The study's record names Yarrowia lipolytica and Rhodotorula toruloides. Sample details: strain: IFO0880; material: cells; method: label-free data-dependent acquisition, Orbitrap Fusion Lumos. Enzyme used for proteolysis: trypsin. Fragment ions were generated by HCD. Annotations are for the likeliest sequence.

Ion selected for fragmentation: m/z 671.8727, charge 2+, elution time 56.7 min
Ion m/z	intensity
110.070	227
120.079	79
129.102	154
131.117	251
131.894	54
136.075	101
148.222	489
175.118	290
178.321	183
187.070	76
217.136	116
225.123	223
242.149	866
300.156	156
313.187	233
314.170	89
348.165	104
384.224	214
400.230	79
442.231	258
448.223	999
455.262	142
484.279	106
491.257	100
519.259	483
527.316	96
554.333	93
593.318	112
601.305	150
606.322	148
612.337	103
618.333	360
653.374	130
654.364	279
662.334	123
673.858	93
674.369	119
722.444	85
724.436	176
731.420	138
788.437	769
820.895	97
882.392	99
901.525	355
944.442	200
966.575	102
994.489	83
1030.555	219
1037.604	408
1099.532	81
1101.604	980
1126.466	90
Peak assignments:
448.223 y(4)
519.259 y(5) +A
618.333 y(6) +V
731.420 y(7) +I
788.437 y(8) +G
901.525 y(9) +L
1030.555 y(10) +E
1101.604 y(11) +A
242.149 b(2) +LQ
313.187 b(3) +A
442.231 b(4) +E
612.337 b(6) +LG
129.102 y(1)-18
384.224 y(4)-64
455.262 y(5)-64
554.333 y(6)-64
601.305 y(6)-17
724.436 y(8)-64
1037.604 y(11)-64
606.322 y(12)-18(2+)
225.123 b(2)-17
300.156 int. ELG
314.170 int. AEL
Best candidate: LQAELGIVAPGM[Oxidation]K, 0.99
Error: -1.3 ppm | Matched intensity: 66% | Bonds covered: 8 of 12 | Precursor neutral mass: 1341.731 Da | Order not fixed by the main ion series: L1-Q2, P10-K13